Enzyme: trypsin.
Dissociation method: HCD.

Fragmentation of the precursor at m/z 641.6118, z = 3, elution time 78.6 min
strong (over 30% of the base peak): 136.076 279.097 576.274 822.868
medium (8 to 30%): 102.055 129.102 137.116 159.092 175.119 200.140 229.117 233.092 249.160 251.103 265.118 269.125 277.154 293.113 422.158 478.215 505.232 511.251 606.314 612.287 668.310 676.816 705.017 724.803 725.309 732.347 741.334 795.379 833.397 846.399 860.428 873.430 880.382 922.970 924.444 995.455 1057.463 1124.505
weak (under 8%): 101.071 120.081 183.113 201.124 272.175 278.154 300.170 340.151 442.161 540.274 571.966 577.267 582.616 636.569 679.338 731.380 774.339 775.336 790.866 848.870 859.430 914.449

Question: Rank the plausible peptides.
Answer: YDYEEVEAEGANKM[+15.9949]MK [strong, 90%]; else YDYEEVEAEGANKMM[+15.9949]K [very weak, 5%]
Same sequence; the site is what is uncertain.

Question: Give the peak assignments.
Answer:
- immonium E, 102.055
- y(1)-H2O, 129.102
- immonium Y, 136.076
- int. EV-CO, 201.124
- int. EV, 229.117
- a(2), 251.103
- int. YE-CO, 265.118
- y(2), 278.154
- b(2), 279.097
- int. YE, 293.113
- int. YEE, 422.158
- b(3), 442.161
- y(11)^2+, 612.287
- y(12)-NH3^2+, 668.310
- y(12)^2+, 676.816
- y(13)^2+, 741.334
- y(14)-CH4SO^2+, 790.866
- y(7), 795.379
- y(14)^2+, 822.868
- y(8)-CH4SO, 860.428
- y(15)^2+, 880.382
- y(9), 995.455
- y(10), 1124.505